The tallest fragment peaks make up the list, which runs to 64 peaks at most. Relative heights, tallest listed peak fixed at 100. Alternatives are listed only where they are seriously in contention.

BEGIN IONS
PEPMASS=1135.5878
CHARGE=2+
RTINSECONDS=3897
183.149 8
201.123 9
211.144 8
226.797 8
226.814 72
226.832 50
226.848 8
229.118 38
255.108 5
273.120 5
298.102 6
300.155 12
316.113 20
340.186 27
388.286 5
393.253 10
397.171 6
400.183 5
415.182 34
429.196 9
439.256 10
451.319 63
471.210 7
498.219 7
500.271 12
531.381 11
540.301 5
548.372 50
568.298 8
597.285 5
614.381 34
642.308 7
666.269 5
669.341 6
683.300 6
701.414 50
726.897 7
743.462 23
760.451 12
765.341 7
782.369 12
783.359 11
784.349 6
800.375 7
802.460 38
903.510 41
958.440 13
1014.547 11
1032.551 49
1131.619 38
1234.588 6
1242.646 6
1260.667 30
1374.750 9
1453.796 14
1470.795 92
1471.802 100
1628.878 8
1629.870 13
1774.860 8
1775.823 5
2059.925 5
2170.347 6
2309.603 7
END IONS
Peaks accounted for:
  451.319 y1 +K[TMTpro]
  614.381 y2 +Y
  701.414 y3 +S
  802.460 y4 +T
  903.510 y5 +T
  1032.551 y6 +E
  1131.619 y7 +V
  1260.667 y8 +E
  1470.795 y10 +PI
  1628.878 y12 +GT
  229.118 b2 +VE
  300.155 b3 +A
  415.182 b4 +D
  642.308 b6 +LN
  800.375 b8 +GT
  1014.547 y6-H2O
  1242.646 y8-H2O
  726.897 y10-H2O++
  397.171 b4-H2O
  782.369 b8-H2O
  201.123 a2
  183.149 internal PI-CO
  211.144 internal PI
  255.108 internal NGT-H2O
  273.120 internal NGT
  298.102 internal EAD-H2O
  316.113 internal EAD
  340.186 internal PIE
  400.183 internal DLNG
  429.196 internal EADL
  439.256 internal PIEV
  568.298 internal PIEVE
  669.341 internal PIEVET
  1471.802 y10 iso1
  1629.870 y12 iso1
Putative peptide: VEADLNGTPIEVETTSYK[TMTpro]
Confidence: 99%
PTMs: a TMTpro tag on K18
Chemical formula: C93[13C]7H161N21[15N]2O36
Theoretical neutral mass: 2269.1650 Da
Mass error: -1.7 ppm
Source protein: Major outer membrane protein (Bd0427, Q6MQN4)
Location: 216-233

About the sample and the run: Cleavage enzyme: trypsin. Measurements were performed with Orbitrap Fusion Lumos as the instrument.